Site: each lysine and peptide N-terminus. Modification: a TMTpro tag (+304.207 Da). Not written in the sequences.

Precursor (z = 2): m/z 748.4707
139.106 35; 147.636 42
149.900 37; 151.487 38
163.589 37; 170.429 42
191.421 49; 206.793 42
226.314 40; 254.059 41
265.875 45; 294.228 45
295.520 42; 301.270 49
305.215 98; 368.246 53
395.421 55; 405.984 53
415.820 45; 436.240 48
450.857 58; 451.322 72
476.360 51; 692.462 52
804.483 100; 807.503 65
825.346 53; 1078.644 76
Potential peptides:
1. ITGLDLQK, probability 0.95
Modified residues: only the fixed ones; Formula: C55[13C]14H120N12[15N]4O19; Mass error: +0.1 ppm; Explained intensity: 32%; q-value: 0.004; Source protein: Small ribosomal subunit protein mS22 (Mrps22, Q9CXW2); Location: 81-88; Taxon: Mus musculus
Assigned peaks: 305.215: cleaved tag, 451.322: y1, 692.462: y3, 804.483: b5, 807.503: y4, 1078.644: y7

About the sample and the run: Taxon: Mus musculus. Recorded for this sample: strain: Ts65Dn x B6C3F1 offspring; material: cerebral cortex synaptic fraction; extract: Triton-insoluble synaptic fraction. The proteins underwent trypsin digestion. Recorded on Orbitrap Fusion.